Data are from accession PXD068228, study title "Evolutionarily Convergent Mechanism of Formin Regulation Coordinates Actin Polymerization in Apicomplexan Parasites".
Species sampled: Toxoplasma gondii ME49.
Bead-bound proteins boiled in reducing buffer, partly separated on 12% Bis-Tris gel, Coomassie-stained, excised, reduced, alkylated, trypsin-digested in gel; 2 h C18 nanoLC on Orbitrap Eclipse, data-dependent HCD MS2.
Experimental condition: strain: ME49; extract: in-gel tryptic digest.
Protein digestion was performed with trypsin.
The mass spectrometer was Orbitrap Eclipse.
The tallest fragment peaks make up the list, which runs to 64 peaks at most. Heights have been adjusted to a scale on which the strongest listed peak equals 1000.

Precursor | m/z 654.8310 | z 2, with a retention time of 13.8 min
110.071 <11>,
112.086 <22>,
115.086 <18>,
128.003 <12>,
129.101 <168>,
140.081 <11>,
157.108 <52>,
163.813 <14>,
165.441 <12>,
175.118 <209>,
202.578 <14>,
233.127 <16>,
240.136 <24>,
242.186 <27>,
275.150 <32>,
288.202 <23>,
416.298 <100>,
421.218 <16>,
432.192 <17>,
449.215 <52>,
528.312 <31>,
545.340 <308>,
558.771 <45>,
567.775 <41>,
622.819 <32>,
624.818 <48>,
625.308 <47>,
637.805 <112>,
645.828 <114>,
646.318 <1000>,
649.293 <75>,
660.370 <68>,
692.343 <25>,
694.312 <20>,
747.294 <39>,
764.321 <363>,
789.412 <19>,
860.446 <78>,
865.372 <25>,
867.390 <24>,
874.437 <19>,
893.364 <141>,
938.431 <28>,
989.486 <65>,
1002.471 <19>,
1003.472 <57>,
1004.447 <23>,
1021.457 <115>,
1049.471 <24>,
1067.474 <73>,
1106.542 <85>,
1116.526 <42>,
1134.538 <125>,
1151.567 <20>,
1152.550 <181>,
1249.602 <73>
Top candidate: RYEAEDEKLR, probability 0.99
Modified residues: none | Chemical formula: C55H89N17O20 | Mass error: +0.4 ppm | From protein: Eukaryotic translation initiation factor 3 subunit B (TGME49_222860, A0A125YS99) | Location: 677-686 | Measured neutral mass: 1307.647 Da
Peak identities:
* 175.118 = y1
* 288.202 = y2
* 416.298 = y3
* 545.340 = y4
* 660.370 = y5
* 789.412 = y6
* 860.446 = y7
* 989.486 = y8
* 1152.550 = y9
* 449.215 = b3
* 649.293 = b5
* 764.321 = b6
* 893.364 = b7
* 1021.457 = b8
* 1134.538 = b9
* 567.775 = b9++
* 157.108 = y1-H2O
* 528.312 = y4-NH3
* 432.192 = b3-NH3
* 747.294 = b6-NH3
* 1116.526 = b9-H2O
* 558.771 = b9-H2O++
* 421.218 = a3
* 865.372 = a7
* 1106.542 = a9
* 645.828 = precursor-H2O++
* 646.318 = precursor-NH3++
* 242.186 = internal KL
* 112.086 = R-NH3 immonium